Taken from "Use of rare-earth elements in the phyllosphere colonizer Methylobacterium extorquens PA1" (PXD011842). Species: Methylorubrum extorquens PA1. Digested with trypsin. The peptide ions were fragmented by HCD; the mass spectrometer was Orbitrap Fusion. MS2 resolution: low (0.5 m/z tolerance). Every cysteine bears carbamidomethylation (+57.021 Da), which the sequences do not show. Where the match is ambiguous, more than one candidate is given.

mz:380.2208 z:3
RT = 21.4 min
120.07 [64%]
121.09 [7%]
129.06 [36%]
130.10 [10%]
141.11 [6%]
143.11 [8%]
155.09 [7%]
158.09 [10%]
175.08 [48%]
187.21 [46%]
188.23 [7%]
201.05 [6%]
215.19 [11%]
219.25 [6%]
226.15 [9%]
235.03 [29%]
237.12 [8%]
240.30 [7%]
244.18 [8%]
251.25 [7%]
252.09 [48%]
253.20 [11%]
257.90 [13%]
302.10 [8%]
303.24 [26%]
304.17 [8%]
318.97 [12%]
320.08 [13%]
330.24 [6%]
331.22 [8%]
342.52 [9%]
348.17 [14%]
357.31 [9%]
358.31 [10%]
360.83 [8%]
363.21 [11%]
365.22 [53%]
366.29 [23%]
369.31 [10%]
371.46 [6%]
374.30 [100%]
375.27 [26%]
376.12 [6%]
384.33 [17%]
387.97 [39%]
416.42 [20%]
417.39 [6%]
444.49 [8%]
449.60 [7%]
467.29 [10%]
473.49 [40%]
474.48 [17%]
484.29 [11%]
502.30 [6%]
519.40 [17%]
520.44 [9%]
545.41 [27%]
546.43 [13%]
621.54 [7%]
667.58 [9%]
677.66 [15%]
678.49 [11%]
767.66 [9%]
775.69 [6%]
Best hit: NHLPGFVAKR
Probability: 99%
Molecular formula: C52H83N17O12; Calculated monoisotopic mass: 1137.6407 Da; Mass error: -0.1 ppm; Explained intensity: 53%; Backbone bonds with an ion: 8 of 9; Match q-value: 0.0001; Observed mass: 1137.641 Da; Order not fixed by the main ion series: P4-G5
What each peak is:
120.07 [64%] imm. F
121.09 [7%] none
129.06 [36%] none
130.10 [10%] none
141.11 [6%] none
143.11 [8%] none
155.09 [7%] none
158.09 [10%] y1-17
175.08 [48%] y1
187.21 [46%] none
188.23 [7%] none
201.05 [6%] none
215.19 [11%] none
219.25 [6%] none
226.15 [9%] none
235.03 [29%] b2-17
237.12 [8%] none
240.30 [7%] none
244.18 [8%] none
251.25 [7%] b5-18^2+
252.09 [48%] b2
253.20 [11%] none
257.90 [13%] none
302.10 [8%] none
303.24 [26%] y2
304.17 [8%] none
318.97 [12%] none
320.08 [13%] none
330.24 [6%] none
331.22 [8%] none
342.52 [9%] y9^3+
348.17 [14%] b3-17
357.31 [9%] y3-17
358.31 [10%] none
360.83 [8%] none
363.21 [11%] none
365.22 [53%] b3
366.29 [23%] none
369.31 [10%] none
371.46 [6%] none
374.30 [100%] y3
375.27 [26%] y3 iso1
376.12 [6%] none
384.33 [17%] none
387.97 [39%] y7^2+
416.42 [20%] none
417.39 [6%] none
444.49 [8%] y8^2+
449.60 [7%] none
467.29 [10%] none
473.49 [40%] y4
474.48 [17%] y4 iso1
484.29 [11%] none
502.30 [6%] b5-17
519.40 [17%] b5
520.44 [9%] none
545.41 [27%] none
546.43 [13%] none
621.54 [7%] none
667.58 [9%] none
677.66 [15%] none
678.49 [11%] none
767.66 [9%] none
775.69 [6%] none